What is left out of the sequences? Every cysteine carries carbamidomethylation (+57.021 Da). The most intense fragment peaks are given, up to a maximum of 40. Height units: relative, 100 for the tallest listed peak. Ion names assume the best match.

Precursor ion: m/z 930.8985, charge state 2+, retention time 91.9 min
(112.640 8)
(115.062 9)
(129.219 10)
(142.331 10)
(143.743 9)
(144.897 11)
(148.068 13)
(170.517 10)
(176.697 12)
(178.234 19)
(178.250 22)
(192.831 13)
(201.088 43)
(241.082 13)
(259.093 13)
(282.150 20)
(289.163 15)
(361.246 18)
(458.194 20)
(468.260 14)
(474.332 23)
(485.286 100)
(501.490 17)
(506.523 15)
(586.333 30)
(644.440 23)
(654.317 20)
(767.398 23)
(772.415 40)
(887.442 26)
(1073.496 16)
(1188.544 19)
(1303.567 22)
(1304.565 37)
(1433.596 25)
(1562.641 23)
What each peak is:
289.16,y2+
485.29,y4+
586.33,y5+
772.42,y6+
887.44,y7+
1073.50,y9+
1188.54,y10+
1303.57,y11+
201.09,b2+
468.26,y4-NH3+
282.15,b3-H2O+
241.08,int(EE-H2O)
259.09,int(EE)
ID: EAVEEDDDADWTPVNR
Confidence: 99%
Modified residues: none
Monoisotopic mass: 1859.7810 Da
Precursor mass error: +0.8 ppm
Bond coverage: 9 of 15
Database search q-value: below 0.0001
Protein match: Eukaryotic translation initiation factor 3 subunit C (eif-3.C, O02328)
Protein positions: 271-286
Species: Caenorhabditis elegans
Observed mass: 1859.782 Da
Order taken from the database: E1-A2, V3-E5, D8-A9, P13-V14, N15-R16

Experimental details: The sample was sourced from Caenorhabditis elegans. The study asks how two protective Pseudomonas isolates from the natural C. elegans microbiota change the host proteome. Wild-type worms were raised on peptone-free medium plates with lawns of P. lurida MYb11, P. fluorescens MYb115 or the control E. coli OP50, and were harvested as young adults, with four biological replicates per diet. Sample details: material: whole body; genotype: wild type; treatment: Pseudomonas lurida MYb11; time: 12 h post L4 (young adult); medium: peptone-free medium plates. Proteins were subjected to digestion with trypsin. Run on Orbitrap Fusion Lumos, fragmented with HCD.